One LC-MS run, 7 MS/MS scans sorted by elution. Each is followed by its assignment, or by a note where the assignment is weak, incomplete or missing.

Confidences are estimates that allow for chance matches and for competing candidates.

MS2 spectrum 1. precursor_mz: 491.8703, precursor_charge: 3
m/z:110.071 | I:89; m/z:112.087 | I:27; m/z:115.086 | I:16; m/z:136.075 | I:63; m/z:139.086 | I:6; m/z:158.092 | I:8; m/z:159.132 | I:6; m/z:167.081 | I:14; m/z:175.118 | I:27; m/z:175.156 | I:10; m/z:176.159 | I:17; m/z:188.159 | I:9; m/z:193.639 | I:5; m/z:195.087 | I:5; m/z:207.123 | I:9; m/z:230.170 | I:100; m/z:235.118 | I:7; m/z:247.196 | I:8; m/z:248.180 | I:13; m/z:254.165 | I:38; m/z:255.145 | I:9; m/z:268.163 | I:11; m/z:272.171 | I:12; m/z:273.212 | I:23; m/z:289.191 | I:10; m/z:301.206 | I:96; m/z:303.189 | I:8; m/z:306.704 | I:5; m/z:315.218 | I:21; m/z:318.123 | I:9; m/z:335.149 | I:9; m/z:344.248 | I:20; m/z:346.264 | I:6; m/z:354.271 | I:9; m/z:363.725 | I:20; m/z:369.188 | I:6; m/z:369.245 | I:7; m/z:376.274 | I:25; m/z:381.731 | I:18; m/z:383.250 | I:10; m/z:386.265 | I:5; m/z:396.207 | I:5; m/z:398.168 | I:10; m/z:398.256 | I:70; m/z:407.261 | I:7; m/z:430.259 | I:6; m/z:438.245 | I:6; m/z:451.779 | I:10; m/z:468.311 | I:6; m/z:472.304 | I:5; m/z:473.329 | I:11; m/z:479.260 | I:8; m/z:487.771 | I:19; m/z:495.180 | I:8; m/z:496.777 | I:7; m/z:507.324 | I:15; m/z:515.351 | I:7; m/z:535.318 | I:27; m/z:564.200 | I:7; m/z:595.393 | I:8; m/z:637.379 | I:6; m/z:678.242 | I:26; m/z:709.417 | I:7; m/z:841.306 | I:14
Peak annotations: y1 (175.118) | y2 (335.149) | y3 (495.180) | b1 (301.206) | b2 (398.256) | b3 (535.318) | b3^2 (268.163) | y1-NH3 (158.092) | y2-NH3 (318.123) | y4-H3PO4 (564.200) | y5-H3PO4 (678.242) | y6-H3PO4 (841.306) | a1 (273.212) | a3 (507.324) | int PH-CO (207.123) | int PH (235.118) | H immonium (110.071) | R-NH3 immonium (112.087) | Y immonium (136.075) | cleaved tag (230.170)
Assignment: (tmt)-APHYNS(ph)C(cam)C(cam)R (prob. 0.99)
Error: -0.2 ppm
Cleavages seen: 6 of 8

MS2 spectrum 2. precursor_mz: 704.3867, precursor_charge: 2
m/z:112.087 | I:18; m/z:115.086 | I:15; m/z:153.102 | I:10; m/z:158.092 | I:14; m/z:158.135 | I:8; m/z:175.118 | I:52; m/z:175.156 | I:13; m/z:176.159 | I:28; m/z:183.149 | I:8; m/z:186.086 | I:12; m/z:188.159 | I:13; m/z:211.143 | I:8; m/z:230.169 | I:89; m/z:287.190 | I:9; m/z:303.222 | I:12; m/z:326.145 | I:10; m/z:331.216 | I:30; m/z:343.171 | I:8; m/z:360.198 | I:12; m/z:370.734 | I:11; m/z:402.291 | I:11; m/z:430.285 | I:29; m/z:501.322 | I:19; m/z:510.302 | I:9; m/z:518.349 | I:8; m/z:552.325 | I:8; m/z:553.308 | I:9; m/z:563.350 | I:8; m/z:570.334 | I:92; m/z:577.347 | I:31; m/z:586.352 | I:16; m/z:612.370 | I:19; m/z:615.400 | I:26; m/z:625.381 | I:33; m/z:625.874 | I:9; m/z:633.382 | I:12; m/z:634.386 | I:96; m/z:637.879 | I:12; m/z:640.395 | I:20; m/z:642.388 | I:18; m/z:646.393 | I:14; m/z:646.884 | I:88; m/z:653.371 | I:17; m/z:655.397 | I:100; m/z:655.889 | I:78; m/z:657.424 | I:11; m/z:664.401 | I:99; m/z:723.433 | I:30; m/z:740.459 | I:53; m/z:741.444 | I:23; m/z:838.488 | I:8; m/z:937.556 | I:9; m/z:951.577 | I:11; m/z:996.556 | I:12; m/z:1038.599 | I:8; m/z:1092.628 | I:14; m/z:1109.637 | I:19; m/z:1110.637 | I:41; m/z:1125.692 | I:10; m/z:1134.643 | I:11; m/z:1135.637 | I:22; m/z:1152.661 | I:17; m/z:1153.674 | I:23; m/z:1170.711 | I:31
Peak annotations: y1 (175.118) | y3 (360.198) | y5 (570.334) | b1 (331.216) | b2 (430.285) | b3 (501.322) | b4 (657.424) | y1-NH3 (158.092) | y3-NH3 (343.171) | y6-H3PO4 (653.371) | b4-NH3 (640.395) | b5-H3PO4 (740.459) | b5-H3PO4^2 (370.734) | a1 (303.222) | a2 (402.291) | prec-H3PO4^2 (655.397) | R-NH3 immonium (112.087) | cleaved tag (230.169)
Assignment: (tmt)-TVART(ph)PLGQR (prob. 0.99)
Error: -0.7 ppm
Cleavages seen: 7 of 9

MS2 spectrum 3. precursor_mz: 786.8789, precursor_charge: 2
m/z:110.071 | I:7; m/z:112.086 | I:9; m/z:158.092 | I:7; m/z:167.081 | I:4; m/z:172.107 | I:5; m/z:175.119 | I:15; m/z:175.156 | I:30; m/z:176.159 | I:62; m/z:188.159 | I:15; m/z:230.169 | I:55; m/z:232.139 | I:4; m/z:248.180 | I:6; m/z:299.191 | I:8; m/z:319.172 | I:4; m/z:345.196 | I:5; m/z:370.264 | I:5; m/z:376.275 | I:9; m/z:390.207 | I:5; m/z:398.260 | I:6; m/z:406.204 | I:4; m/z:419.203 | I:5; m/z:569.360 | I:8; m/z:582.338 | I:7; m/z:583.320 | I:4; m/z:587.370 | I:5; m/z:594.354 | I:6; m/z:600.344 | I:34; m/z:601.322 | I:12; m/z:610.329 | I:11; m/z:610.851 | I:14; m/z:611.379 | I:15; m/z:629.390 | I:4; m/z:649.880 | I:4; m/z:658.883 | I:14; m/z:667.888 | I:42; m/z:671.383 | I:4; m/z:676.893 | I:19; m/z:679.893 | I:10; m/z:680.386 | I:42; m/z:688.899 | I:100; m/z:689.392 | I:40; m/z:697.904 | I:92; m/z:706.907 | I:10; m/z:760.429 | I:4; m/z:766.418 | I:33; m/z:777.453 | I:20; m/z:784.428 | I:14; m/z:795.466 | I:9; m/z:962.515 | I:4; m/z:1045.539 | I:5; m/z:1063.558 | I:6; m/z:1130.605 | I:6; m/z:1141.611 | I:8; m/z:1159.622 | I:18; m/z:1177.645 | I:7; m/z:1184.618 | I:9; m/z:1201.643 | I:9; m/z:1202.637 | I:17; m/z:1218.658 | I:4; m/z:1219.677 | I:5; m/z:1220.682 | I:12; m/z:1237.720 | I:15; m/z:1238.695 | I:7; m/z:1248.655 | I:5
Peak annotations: y1 (175.119) | y2 (232.139) | y3 (319.172) | y4 (390.207) | y6 (600.344) | y1-NH3 (158.092) | y6-H2O (582.338) | y6-NH3 (583.320) | y8-H3PO4 (766.418) | b2-H3PO4 (398.260) | b4-H3PO4 (611.379) | R-NH3 immonium (112.086) | cleaved tag (230.169)
Assignment: (tmt)-S(ph)VGRPS(ph)PLASGR (prob. 0.90)
Error: +0.5 ppm
Cleavages seen: 5 of 11

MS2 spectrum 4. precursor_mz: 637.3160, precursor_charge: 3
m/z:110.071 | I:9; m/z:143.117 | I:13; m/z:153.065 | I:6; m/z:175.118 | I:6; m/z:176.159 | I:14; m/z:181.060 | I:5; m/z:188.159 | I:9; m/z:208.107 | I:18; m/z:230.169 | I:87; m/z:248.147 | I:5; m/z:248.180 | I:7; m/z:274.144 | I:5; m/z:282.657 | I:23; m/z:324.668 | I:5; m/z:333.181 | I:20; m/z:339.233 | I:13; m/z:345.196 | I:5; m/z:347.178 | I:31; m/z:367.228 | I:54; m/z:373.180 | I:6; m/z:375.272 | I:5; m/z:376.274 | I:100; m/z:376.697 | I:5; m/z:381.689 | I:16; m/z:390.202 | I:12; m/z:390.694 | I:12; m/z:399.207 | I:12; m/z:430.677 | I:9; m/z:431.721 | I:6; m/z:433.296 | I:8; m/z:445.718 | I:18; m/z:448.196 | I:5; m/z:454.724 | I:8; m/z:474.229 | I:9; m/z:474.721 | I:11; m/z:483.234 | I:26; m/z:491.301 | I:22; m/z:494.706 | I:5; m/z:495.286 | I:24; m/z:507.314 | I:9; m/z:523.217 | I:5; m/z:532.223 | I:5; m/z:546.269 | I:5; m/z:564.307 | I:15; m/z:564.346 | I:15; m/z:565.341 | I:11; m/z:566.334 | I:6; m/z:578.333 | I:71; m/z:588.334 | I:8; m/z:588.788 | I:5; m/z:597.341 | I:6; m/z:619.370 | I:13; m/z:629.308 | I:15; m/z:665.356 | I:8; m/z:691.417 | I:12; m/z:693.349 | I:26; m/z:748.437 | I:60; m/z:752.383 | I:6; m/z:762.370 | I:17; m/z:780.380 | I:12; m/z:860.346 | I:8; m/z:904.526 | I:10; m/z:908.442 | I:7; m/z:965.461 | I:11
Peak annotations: y1 (376.274) | y2 (491.301) | y3 (578.333) | y4 (691.417) | y5 (748.437) | y7 (904.526) | b1 (367.228) | b2 (495.286) | b2^2 (248.147) | b7^2 (532.223) | b3-H3PO4 (564.307) | b3-H3PO4^2 (282.657) | b4-H3PO4 (693.349) | b4-H3PO4^2 (347.178) | b5-H3PO4 (780.380) | b5-H2O (860.346) | b5-H3PO4^2 (390.694) | b5-H2O^2 (430.677) | b6-H3PO4 (908.442) | b6-H3PO4^2 (454.724) | b6-H2O^2 (494.706) | b7-H3PO4 (965.461) | b7-H3PO4^2 (483.234) | b7-H2O^2 (523.217) | a1 (339.233) | H immonium (110.071) | cleaved tag (230.169)
Assignment: (tmt)-HQS(ph)ESQGVGLSDK(tmt) (prob. 0.99)
Error: -4.5 ppm
Cleavages seen: 9 of 12

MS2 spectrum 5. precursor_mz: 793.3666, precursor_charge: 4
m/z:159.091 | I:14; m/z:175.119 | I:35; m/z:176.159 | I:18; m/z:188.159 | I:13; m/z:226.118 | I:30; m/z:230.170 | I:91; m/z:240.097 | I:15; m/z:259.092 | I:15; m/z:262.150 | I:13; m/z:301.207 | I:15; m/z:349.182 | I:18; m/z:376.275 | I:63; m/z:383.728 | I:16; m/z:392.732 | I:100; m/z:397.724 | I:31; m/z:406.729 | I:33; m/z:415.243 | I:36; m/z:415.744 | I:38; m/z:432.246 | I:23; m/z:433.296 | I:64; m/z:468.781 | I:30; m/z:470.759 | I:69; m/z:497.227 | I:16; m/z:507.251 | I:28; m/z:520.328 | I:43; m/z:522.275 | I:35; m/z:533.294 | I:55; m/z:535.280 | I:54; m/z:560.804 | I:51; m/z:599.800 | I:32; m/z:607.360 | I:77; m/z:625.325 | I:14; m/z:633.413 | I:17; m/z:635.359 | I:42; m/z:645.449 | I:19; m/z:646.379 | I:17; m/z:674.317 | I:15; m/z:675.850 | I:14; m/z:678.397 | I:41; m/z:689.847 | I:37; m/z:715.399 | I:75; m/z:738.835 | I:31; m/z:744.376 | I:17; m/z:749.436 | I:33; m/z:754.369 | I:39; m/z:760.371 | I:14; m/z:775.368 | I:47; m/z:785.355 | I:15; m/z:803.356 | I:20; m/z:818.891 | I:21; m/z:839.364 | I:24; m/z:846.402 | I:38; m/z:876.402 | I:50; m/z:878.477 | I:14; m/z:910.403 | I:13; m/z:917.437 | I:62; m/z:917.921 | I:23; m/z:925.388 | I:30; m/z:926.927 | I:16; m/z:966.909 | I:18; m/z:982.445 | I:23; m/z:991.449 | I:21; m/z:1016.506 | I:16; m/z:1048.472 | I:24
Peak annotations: y1 (376.275) | y2 (433.296) | y3 (520.328) | y4 (607.360) | y5 (678.397) | y6 (749.436) | y7 (878.477) | b4^2 (468.781) | b7^2 (674.317) | b8^2 (738.835) | b9^2 (803.356) | b11^2 (925.388) | b6-H3PO4^2 (560.804) | b7-H3PO4^2 (625.325) | b8-H3PO4^2 (689.847) | b9-H3PO4^2 (754.369) | b10-H3PO4^2 (818.891) | b11-H3PO4^2 (876.402) | b12-H3PO4^2 (926.927) | b12-H2O^2 (966.909) | b13-H3PO4^2 (991.449) | b14-H3PO4^2 (1048.472) | cleaved tag (230.170)
Assignment: (tmt)-SK(tmt)FDS(ph)DEEEEDTENVEAASSGK(tmt) (prob. 0.75) / (tmt)-S(ph)K(tmt)FDSDEEEEDTENVEAASSGK(tmt) (prob. 0.25)

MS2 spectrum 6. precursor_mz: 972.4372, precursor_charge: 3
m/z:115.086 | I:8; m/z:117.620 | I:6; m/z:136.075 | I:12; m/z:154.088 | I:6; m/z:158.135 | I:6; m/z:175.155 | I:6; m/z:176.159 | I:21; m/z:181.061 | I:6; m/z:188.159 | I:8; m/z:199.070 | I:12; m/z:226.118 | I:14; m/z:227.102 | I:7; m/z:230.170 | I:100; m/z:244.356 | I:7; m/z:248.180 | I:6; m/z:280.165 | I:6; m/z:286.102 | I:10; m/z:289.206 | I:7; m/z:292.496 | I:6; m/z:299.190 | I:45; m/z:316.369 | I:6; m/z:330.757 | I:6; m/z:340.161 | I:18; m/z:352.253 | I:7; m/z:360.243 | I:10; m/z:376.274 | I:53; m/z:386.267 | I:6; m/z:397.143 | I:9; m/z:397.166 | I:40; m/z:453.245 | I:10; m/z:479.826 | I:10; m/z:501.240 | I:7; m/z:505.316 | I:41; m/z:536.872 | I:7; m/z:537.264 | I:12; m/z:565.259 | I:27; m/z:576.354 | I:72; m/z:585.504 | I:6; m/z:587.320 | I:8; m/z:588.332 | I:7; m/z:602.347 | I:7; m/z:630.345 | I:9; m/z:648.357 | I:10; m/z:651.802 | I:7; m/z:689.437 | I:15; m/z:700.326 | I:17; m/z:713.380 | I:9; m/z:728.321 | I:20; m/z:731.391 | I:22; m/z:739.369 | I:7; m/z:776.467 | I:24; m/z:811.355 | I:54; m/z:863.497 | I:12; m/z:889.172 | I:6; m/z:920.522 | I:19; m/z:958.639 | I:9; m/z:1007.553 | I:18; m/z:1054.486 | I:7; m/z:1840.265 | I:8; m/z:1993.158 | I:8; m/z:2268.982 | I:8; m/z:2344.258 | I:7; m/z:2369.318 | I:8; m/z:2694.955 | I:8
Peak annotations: y1 (376.274) | y2 (505.316) | y3 (576.354) | y4 (689.437) | y5 (776.467) | y6 (863.497) | y7 (920.522) | y8 (1007.553) | b1 (397.166) | b3 (565.259) | b4 (728.321) | b7 (1054.486) | y3-NH3^2 (280.165) | b4-H3PO4 (630.345) | b5-H3PO4 (731.391) | b5-H2O (811.355) | a3 (537.264) | a4 (700.326) | int PQ (226.118) | int PQN (340.161) | int PQNL (453.245) | Y immonium (136.075) | cleaved tag (230.170)
Assignment: (tmt)-S(ph)PAYTPQNLDS(ph)ESESGSSIAEK(tmt) (prob. 0.55) / (tmt)-S(ph)PAYTPQNLDSES(ph)ESGSSIAEK(tmt) (prob. 0.30) / (tmt)-S(ph)PAYT(ph)PQNLDSESESGSSIAEK(tmt) (prob. 0.10)

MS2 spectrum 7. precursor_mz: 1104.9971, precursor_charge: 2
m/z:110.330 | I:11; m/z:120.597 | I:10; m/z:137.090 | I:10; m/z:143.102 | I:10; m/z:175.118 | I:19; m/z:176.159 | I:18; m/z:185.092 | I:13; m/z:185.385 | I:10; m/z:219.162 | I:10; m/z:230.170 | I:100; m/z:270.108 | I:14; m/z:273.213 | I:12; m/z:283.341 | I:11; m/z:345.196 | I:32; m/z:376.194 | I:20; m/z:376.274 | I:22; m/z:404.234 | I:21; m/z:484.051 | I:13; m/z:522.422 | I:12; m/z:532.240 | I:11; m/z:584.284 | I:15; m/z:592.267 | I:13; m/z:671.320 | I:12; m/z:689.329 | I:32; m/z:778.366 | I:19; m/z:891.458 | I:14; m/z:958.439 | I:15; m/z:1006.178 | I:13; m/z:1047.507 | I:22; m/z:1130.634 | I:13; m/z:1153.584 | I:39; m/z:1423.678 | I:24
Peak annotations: y1 (175.118) | y3 (376.194) | y5 (592.267) | y7 (778.366) | y8 (891.458) | y10 (1153.584) | b1 (345.196) | b5-H3PO4 (689.329) | b8-H3PO4 (958.439) | a2 (404.234) | int PGD (270.108) | int PGDYV (532.240) | cleaved tag (230.170)
Assignment: (tmt)-DSSTS(ph)PGDYVLSVSENSR (prob. 0.45) / (tmt)-DSS(ph)TSPGDYVLSVSENSR (prob. 0.15) / (tmt)-DSST(ph)SPGDYVLSVSENSR (prob. 0.15) / (tmt)-DS(ph)STSPGDYVLSVSENSR (prob. 0.10)

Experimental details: Taxonomy: Homo sapiens. Experimental condition: material: biliary tract cancer cells; strain: KKU-055; time: 30 min; extract: Fe(III)-IMAC phosphopeptide enrichment. The peptides result from digestion with trypsin. Run on Q Exactive.